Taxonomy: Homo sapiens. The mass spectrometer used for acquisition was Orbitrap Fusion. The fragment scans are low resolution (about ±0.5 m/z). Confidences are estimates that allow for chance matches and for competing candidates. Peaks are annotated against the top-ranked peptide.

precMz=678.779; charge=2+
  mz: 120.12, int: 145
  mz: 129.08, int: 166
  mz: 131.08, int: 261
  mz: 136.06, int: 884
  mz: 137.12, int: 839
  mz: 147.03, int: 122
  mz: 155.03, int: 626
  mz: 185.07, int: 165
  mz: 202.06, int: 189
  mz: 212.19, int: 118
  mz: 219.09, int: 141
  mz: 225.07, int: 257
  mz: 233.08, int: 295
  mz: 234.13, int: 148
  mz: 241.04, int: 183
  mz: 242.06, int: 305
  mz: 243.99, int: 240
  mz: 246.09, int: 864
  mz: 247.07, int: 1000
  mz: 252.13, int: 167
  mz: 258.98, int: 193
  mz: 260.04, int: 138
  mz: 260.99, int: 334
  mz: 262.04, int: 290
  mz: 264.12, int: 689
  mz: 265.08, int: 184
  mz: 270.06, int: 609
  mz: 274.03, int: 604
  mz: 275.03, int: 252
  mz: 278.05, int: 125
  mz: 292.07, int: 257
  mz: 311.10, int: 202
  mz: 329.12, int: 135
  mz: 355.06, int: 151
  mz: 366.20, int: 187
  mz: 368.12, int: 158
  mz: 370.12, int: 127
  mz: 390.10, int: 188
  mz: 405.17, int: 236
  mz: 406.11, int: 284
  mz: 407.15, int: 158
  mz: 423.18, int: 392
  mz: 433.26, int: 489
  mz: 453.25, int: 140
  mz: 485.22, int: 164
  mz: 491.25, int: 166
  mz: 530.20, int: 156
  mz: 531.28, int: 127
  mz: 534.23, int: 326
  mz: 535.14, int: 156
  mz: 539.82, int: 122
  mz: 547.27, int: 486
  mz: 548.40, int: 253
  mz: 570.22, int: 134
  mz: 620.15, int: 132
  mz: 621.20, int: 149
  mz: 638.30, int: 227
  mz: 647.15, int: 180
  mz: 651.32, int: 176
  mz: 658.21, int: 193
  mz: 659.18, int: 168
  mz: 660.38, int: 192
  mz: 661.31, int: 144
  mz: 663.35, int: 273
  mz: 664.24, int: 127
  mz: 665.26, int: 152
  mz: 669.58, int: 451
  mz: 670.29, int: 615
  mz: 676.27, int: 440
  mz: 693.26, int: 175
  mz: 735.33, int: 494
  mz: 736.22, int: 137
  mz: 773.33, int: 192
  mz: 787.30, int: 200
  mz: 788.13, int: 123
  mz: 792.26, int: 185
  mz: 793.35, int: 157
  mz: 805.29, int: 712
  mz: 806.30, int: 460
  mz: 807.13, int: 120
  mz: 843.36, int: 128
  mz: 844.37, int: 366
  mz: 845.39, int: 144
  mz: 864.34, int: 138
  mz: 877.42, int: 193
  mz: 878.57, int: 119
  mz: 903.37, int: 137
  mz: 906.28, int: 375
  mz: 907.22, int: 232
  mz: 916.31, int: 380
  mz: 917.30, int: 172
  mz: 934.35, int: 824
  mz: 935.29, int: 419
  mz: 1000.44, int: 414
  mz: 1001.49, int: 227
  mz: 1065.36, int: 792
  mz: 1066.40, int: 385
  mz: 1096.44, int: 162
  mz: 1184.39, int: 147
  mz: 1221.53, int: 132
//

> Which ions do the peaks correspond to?
mz,ion
136.06,imm Y
155.03,y1
252.13,y2-H2O
264.12,a2
270.06,y2
274.03,b2-H2O
292.07,b2
405.17,b3-H2O
406.11,b3-NH3
423.18,b3
433.26,y3
530.20,y4-NH3
534.23,b4-H2O
547.27,y4
658.21,y5-H2O
669.58,precursor-H2O^2
676.27,y5
787.30,y6-H2O
788.13,y6-H2O M+1
792.26,b6-H2O
805.29,y6
806.30,y6 M+1
906.28,b7-H2O
907.22,b7-H2O M+1
934.35,y7
935.29,y7 M+1
1065.36,y8
1066.40,y8 M+1
1184.39,b9-H2O

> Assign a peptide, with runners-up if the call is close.
1. QYMEEENYDK[Label:13C(6)15N(2)] | 99%

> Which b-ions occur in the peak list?
b2 and b3.

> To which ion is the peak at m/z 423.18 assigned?
The peak at m/z 423.18 comes from b3, that is, the first 3 residues (QYM), charge 1+.